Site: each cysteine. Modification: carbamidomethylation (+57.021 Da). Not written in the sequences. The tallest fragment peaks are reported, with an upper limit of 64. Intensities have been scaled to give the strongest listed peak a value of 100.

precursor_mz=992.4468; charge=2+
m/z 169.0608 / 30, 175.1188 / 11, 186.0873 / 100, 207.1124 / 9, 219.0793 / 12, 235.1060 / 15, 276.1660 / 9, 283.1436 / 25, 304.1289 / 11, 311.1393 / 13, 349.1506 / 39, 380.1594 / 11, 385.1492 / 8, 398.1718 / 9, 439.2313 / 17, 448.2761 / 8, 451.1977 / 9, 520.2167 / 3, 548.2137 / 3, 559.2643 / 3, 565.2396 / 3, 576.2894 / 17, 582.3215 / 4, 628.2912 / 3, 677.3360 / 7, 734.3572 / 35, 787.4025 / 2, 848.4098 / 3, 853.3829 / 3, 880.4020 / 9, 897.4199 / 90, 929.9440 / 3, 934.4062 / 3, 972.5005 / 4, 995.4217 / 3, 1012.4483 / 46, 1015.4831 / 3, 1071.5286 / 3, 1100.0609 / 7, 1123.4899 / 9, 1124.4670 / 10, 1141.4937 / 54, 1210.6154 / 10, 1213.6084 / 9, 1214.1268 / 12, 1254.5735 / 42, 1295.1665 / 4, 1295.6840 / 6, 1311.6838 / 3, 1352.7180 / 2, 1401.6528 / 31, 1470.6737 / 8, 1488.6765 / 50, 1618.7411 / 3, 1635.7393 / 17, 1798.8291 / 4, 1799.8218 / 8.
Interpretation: GQYFSFLEDYGTHYTR [99%]
Modified residues: none | Formula: C92H122N22O28 | Monoisotopic mass: 1982.8799 Da | Backbone bonds with an ion: 14 of 15 | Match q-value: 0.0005 | Taxon: Salmo salar | Neutral mass: 1982.879 Da
Labelled peaks: [(175.12, "y1"), (276.17, "y2"), (439.23, "y3"), (576.29, "y4"), (677.34, "y5"), (734.36, "y6"), (897.42, "y7"), (1012.45, "y8"), (1141.49, "y9"), (1254.57, "y10"), (1401.65, "y11"), (1488.68, "y12"), (1635.74, "y13"), (186.09, "b2"), (349.15, "b3"), (559.26, "y4-NH3"), (880.40, "y7-NH3"), (995.42, "y8-NH3"), (1123.49, "y9-H2O"), (1124.47, "y9-NH3"), (1470.67, "y12-H2O"), (169.06, "b2-NH3"), (565.24, "b5-H2O"), (207.11, "int. FS-CO"), (235.11, "int. FS"), (283.14, "int. YF-CO"), (311.14, "int. YF"), (380.16, "int. YFS-H2O"), (398.17, "int. YFS")]

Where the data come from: The origin of the sample is Salmo salar. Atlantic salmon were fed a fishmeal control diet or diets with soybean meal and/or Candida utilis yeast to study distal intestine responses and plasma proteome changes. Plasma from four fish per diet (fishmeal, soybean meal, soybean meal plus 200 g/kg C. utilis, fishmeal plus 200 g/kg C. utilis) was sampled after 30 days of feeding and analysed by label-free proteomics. Sample conditions: material: blood plasma. Protein digestion was performed with trypsin. The peptides were measured on Q Exactive.